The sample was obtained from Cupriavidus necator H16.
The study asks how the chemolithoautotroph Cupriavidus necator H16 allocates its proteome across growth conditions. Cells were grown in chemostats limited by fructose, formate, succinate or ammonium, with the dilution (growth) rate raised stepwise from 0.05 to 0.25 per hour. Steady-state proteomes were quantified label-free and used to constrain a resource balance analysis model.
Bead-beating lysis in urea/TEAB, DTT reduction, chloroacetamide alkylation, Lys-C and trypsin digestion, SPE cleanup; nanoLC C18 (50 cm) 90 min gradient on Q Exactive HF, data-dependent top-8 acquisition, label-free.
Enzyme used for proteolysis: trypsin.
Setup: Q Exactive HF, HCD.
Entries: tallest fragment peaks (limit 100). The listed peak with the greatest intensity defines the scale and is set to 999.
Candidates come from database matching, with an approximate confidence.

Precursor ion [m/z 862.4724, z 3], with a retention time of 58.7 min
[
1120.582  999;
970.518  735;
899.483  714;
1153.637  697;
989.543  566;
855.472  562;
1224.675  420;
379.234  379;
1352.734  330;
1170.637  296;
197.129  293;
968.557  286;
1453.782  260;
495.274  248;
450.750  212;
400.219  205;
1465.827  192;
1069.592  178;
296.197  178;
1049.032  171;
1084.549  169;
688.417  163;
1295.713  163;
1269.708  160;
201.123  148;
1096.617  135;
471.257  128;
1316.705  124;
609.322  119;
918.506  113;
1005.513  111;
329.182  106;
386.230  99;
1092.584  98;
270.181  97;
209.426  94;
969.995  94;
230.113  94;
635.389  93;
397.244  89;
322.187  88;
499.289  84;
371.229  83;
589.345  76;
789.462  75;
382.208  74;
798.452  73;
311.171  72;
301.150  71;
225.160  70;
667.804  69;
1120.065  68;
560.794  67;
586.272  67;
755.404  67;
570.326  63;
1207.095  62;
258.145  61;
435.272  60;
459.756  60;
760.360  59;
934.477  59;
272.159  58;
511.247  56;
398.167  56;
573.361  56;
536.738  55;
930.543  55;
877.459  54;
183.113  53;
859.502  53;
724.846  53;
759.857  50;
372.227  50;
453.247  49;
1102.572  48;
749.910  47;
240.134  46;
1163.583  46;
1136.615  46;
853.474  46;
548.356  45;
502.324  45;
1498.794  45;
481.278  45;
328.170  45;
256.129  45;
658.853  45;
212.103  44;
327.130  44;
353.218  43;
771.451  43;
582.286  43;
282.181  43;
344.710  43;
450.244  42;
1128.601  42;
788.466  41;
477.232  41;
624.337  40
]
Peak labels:
* 1120.582 = b11
* 970.518 = y9
* 899.483 = y8
* 989.543 = b10
* 1224.675 = y24++
* 1170.637 = y11
* 197.129 = internal-PV
* 495.274 = b10++
* 450.750 = b9-H2O++
* 1465.827 = y14
* 1069.592 = y10
* 296.197 = internal-PVV
* 688.417 = b7
* 1269.708 = y12
* 201.123 = internal-VT
* 1316.705 = b13
* 609.322 = b12++
* 918.506 = b9
* 386.230 = b8-H2O++
* 1092.584 = a11
* 397.244 = internal-PVVT
* 371.229 = y3-H2O
* 589.345 = b6
* 789.462 = b8
* 382.208 = internal-VAPN
* 560.794 = b11++
* 258.145 = y2-H2O
* 459.756 = b9++
* 272.159 = internal-TVA
* 511.247 = internal-PNDAL
* 398.167 = internal-APND
* 573.361 = y5
* 183.113 = internal-VT-H2O
* 1102.572 = b11-H2O
* 749.910 = b15-H2O++
* 502.324 = y4
* 328.170 = internal-MPV
* 658.853 = b13++
* 212.103 = internal-PN
* 327.130 = internal-PND
* 771.451 = b8-H2O
* 282.181 = internal-PLA
* 344.710 = b7++
* 450.244 = y8++
* 624.337 = internal-PNDALL
Candidate: HGPLALVTEAMPVVTVAPNDALLEK
How sure: 99%
Modifications: none
Monoisotopic mass: 2584.3935 Da
Explained intensity: 55%
Taxon: Cupriavidus necator
Probably co-isolated: VAVTGAAGQIGYSLLFR (2+), giving b3 270.181, y2 322.187, y3 435.272, b6 499.289, y4 548.356, b7 570.326, y5 635.389, b9 755.404, y6 798.452, y7 855.472, y8 968.557, y9 1096.617, y10 1153.637, y12 1295.713, y13 1352.734, y14 1453.782